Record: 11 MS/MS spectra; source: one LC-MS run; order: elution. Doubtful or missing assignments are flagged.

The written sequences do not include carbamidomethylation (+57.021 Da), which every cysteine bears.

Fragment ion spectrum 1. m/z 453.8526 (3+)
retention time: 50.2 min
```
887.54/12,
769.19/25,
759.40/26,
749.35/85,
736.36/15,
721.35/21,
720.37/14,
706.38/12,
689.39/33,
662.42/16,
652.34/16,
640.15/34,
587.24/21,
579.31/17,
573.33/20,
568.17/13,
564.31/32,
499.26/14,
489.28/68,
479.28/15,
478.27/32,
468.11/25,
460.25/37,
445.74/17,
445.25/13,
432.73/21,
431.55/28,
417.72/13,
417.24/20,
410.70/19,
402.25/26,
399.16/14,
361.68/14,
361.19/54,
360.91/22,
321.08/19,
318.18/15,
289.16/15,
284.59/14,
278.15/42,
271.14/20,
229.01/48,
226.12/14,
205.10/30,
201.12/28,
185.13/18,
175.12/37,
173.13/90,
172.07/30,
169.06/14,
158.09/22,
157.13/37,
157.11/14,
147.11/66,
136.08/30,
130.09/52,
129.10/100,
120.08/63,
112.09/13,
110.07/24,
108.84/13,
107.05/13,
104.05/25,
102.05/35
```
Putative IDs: {"REEGDEISLMK with an iron(III) ion in place of three protons (+52.911 Da); the site is not settled": "90%"}
Peaks accounted for:
imm. E	102.05
imm. M	104.05
imm. R-NH3	112.09
y1-H2O	129.10
y1-NH3	130.09
y1	147.11
y2	278.15
b3	468.11
y4	478.27
b5	640.15
b6	769.19

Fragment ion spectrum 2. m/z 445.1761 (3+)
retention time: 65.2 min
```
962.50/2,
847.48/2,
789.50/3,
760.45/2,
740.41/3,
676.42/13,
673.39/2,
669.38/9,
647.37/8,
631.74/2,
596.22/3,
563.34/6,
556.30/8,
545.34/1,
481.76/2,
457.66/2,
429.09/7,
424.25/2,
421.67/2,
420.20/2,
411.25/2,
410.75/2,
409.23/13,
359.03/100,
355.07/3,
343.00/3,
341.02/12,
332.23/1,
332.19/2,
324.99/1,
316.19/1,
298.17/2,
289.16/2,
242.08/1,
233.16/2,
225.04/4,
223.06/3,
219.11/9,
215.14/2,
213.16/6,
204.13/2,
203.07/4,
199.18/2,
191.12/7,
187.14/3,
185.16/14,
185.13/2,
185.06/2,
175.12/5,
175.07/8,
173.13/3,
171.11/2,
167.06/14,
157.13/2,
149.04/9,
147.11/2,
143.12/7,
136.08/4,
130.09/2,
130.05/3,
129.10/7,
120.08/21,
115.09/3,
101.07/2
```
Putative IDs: {"AAFEEAAADMGGR and a calcium ion in place of two protons (+37.947 Da), position not fixed by the fragments": "40%", "something unlisted": "60%"}
Peaks accounted for:
a2	115.09
imm. F	120.08
y1	175.12
y3	289.16
y4	420.20
y11²⁺	596.22
y12²⁺	631.74

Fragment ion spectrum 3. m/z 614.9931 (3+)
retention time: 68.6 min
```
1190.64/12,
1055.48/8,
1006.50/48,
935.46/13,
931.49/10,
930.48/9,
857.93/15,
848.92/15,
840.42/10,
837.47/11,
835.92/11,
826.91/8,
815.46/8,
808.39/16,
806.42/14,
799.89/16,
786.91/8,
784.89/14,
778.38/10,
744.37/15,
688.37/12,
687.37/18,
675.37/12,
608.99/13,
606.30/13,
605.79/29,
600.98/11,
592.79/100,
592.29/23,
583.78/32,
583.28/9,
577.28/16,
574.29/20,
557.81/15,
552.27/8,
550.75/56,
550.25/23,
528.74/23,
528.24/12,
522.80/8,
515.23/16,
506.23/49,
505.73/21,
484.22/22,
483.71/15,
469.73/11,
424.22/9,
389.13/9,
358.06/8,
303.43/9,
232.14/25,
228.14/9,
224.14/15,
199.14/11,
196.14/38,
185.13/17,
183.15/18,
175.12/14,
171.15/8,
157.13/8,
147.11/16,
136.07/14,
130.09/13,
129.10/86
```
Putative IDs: {"KVQLVGDDLFVTNTKK + a calcium ion in place of two protons (+37.947 Da) (site open)": "40%", "something unlisted": "60%"}
Peaks accounted for:
y1-H2O	129.10
y1-NH3	130.09
y1	147.11
b10²⁺	577.28
parent-H2O³⁺	608.99
y13²⁺	744.37
b7	778.38
b14²⁺	784.89
y14-NH3²⁺	799.89
b15-NH3²⁺	840.42
b15²⁺	848.92
y15²⁺	857.93
b9	1006.50

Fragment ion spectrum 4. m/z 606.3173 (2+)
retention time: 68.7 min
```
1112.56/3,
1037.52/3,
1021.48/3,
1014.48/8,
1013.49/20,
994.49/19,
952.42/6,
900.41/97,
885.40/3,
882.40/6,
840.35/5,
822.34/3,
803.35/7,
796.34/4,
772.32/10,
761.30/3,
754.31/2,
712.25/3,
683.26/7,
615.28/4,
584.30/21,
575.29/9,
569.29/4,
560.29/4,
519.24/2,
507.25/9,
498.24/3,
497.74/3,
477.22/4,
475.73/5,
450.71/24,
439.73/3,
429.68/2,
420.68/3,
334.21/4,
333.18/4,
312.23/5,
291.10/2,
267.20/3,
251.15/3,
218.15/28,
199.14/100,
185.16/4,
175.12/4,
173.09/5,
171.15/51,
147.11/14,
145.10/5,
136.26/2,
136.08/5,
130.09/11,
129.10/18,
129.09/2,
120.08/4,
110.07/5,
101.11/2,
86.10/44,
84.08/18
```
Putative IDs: {"VVIPSTPYDAK and a sodium ion in place of a proton (+21.982 Da), position not fixed by the fragments": "90%"}
Peaks accounted for:
imm. K-NH3	84.08
imm. L/I	86.10
imm. K	101.11
y1-H2O	129.10
y1-NH3	130.09
imm. Y	136.08
y1	147.11
a2	171.15
b2	199.14
y2	218.15
b3	312.23
y8²⁺	450.71
y9²⁺	507.25
y5	615.28
int(PSTPYD[+21.9819])	683.26
y7	803.35
y8-H2O	882.40
y8	900.41
b9	994.49
y9	1013.49
y10	1112.56

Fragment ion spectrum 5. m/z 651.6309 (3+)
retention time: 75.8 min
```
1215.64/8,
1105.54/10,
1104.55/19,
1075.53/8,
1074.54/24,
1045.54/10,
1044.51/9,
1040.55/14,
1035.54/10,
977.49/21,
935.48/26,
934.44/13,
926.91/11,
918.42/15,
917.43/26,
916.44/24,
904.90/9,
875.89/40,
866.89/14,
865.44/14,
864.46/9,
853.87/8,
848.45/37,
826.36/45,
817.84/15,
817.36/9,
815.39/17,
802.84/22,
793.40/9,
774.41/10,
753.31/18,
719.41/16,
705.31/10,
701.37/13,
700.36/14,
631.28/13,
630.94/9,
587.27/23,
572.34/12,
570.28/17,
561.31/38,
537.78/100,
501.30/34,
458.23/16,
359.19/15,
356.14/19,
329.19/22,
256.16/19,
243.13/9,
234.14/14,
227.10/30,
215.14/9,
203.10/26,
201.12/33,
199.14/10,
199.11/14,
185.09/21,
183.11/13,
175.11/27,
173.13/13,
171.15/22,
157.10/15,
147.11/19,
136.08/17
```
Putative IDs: {"TTVNEITETNEIPNPDK + a calcium ion in place of two protons (+37.947 Da) (site open)": "30%", "something unlisted": "70%"}
Peaks accounted for:
y1	147.11
a2	175.11
b2-H2O	185.09
b2	203.10
y3	359.19
y5	570.28
y14-H2O²⁺	817.36
y14-NH3²⁺	817.84
y14²⁺	826.36
y15-H2O²⁺	866.89
y15²⁺	875.89

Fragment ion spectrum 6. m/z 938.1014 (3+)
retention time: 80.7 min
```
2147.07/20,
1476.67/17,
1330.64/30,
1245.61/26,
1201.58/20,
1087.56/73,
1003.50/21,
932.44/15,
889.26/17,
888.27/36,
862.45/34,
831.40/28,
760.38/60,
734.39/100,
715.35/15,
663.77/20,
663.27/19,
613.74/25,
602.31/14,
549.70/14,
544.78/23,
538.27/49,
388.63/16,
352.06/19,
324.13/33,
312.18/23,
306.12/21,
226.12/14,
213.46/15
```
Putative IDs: {"GEHPIDGEPLQVIEGTPQGAPVPEHR, carrying an iron(III) ion in place of three protons (+52.911 Da) at an undetermined site": "40%", "something unlisted": "60%"}
Peaks accounted for:
int(PQ)	226.12
b3-H2O	306.12
y2	312.18
b3	324.13
y4	538.27
b10²⁺	549.70
b11²⁺	613.74
b12²⁺	663.27
b12²⁺ 13C	663.77
y6	734.39
y8	862.45
b8	888.27
y10	1087.56

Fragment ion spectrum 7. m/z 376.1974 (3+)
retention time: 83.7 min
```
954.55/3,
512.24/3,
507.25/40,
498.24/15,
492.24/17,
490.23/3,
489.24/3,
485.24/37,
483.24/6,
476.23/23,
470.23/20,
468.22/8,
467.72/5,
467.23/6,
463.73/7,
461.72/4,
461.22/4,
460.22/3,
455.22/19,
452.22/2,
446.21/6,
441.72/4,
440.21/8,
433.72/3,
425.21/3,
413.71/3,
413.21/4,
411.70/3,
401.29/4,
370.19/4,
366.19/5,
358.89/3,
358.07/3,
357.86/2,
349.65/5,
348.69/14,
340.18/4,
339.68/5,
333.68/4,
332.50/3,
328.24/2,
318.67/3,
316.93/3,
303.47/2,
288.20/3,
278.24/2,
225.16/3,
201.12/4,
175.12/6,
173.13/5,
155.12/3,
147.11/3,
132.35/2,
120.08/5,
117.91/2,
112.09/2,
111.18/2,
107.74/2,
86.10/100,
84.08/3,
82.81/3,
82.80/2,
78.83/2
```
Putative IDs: {"LSTEVASILR + a calcium ion in place of two protons (+37.947 Da) (site open)": "90%"}
Peaks accounted for:
imm. L/I	86.10
imm. R-NH3	112.09
a2	173.13
y1	175.12
b2	201.12
y2	288.20
parent-H2O³⁺	370.19
y3	401.29
y7²⁺	413.21
y8-NH3²⁺	455.22
y8²⁺	463.73
y9-H2O²⁺	498.24
y9²⁺	507.25

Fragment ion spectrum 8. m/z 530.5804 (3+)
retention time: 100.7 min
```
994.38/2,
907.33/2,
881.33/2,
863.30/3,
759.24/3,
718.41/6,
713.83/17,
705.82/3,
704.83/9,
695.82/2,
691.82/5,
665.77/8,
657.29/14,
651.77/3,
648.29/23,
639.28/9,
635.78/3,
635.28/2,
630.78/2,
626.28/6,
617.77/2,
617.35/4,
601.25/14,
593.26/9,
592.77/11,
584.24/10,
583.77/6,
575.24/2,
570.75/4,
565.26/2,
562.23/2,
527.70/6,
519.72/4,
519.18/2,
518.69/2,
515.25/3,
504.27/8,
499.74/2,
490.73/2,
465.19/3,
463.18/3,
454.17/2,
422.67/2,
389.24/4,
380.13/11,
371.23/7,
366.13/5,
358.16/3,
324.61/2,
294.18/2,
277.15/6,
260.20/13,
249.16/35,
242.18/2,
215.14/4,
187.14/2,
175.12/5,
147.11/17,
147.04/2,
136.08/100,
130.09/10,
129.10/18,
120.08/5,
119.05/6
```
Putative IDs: {"YLEGEEITIDELK + a calcium ion in place of two protons (+37.947 Da) (site open)": "90%"}
Peaks accounted for:
y1-H2O	129.10
y1-NH3	130.09
imm. Y	136.08
y1	147.11
int(IT-CO)	187.14
int(IT)	215.14
y2-H2O	242.18
a2	249.16
y2	260.20
b2	277.15
int(IDE)	358.16
y3-H2O	371.23
y3	389.24
y8-H2O²⁺	490.73
y8²⁺	499.74
y4	504.27
y10-H2O²⁺	583.77
y10²⁺	592.77
y5	617.35
y11-H2O²⁺	648.29
y11²⁺	657.29
y12-H2O²⁺	704.83
y12²⁺	713.83
y6	718.41
b6	759.24

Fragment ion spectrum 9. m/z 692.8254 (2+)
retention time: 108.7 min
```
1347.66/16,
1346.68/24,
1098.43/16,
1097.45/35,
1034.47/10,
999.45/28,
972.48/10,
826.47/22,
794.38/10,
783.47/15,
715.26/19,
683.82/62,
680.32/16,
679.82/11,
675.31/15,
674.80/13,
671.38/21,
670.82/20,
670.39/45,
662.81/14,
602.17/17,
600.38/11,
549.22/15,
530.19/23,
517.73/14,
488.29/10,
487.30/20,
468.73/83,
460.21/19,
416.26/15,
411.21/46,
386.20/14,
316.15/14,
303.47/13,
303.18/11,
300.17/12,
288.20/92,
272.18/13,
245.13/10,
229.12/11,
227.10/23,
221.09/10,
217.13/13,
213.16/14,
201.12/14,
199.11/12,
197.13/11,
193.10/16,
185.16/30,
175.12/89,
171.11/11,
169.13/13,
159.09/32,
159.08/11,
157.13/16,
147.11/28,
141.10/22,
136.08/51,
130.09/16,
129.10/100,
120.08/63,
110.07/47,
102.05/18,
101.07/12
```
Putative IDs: {"GYLDDIPVADIR + a calcium ion in place of two protons (+37.947 Da) (site open)": "40%", "something unlisted": "60%"}
Peaks accounted for:
imm. Y	136.08
y1	175.12
a2	193.10
b2	221.09
y2	288.20
y3-NH3	386.20
y9-NH3²⁺	517.73
b5	602.17
y6	670.39
parent-H2O²⁺	683.82
b6	715.26
y7	783.47
b10	1097.45

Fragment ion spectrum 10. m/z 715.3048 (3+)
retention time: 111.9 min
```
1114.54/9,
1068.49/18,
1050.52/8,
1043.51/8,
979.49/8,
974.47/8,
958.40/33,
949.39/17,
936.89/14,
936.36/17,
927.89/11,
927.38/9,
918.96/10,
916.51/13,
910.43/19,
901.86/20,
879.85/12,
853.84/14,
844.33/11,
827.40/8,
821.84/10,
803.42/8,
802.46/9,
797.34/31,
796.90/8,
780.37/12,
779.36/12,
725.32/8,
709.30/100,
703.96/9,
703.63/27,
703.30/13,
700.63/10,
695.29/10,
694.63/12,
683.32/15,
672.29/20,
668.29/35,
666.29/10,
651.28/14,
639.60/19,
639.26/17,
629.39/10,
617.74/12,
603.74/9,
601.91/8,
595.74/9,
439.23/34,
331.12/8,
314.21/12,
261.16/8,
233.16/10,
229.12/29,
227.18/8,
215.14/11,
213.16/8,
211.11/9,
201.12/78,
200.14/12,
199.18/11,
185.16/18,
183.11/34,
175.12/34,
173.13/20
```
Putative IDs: {"EVLCYEMLGTIENDTYR, carrying a calcium ion in place of two protons (+37.947 Da) at an undetermined site": "90%"}
Peaks accounted for:
y1	175.12
int(VL-CO)	185.16
a2	201.12
b2-H2O	211.11
int(VL)	213.16
int(TI)	215.14
b2	229.12
a3	314.21
y3	439.23
y5-NH3	651.28
y5	668.29
y16³⁺	672.29
parent-H2O³⁺	709.30
y6	797.34
y13²⁺	821.84
y14²⁺	901.86
y7	910.43
y15-H2O²⁺	949.39
y15²⁺	958.40
y9	1068.49

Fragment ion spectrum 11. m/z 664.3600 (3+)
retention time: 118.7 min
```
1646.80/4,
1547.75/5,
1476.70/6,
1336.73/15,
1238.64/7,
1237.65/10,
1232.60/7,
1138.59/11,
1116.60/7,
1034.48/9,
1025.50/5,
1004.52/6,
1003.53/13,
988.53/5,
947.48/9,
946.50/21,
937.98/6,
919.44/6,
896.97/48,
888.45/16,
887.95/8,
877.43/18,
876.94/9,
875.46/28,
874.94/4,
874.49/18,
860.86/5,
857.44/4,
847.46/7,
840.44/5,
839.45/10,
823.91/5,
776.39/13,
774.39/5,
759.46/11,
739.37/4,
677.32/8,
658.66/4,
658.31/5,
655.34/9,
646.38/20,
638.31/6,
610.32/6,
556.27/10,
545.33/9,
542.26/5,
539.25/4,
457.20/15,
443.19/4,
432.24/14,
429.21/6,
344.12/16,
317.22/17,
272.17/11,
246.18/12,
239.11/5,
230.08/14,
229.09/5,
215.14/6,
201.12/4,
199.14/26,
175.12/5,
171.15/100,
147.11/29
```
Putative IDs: unknown

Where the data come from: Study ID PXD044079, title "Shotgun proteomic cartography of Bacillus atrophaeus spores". The sample was sourced from Bacillus atrophaeus ATCC 9372. Experimental condition: strain: ATCC 9372; material: spores; extract: SDS-PAGE single band, trypsin digest. Proteolysis: trypsin. Measurements were performed with Q Exactive HF as the instrument.